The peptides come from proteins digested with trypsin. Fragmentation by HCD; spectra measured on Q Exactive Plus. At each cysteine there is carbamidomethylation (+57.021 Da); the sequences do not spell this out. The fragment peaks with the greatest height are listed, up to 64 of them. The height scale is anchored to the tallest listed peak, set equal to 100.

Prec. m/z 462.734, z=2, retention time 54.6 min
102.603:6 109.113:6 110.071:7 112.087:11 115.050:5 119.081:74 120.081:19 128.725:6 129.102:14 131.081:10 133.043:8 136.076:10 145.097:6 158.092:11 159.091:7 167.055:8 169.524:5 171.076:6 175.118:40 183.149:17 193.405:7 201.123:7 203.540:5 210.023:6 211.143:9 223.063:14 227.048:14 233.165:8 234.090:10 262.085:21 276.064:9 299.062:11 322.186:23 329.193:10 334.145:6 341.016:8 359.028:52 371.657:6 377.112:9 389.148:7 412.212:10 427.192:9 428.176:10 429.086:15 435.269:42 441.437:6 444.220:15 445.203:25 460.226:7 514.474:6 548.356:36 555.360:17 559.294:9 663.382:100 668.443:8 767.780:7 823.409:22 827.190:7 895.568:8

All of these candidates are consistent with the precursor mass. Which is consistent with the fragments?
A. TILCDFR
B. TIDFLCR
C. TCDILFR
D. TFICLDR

The peptide is TCDILFR (C). The b and y ion matches total 4 for A, 3 for B, 9 for C and 3 for D.

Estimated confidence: 99%
Fragment assignments:
- 112.087: Imm-R-NH3
- 120.081: Imm-F
- 133.043: Imm-C(cam)
- 158.092: y1-NH3
- 175.118: y1
- 234.090: a2
- 262.085: b2
- 322.186: y2
- 377.112: b3
- 389.148: internal CDI
- 412.212: y6++
- 435.269: y3
- 548.356: y4
- 663.382: y5
- 823.409: y6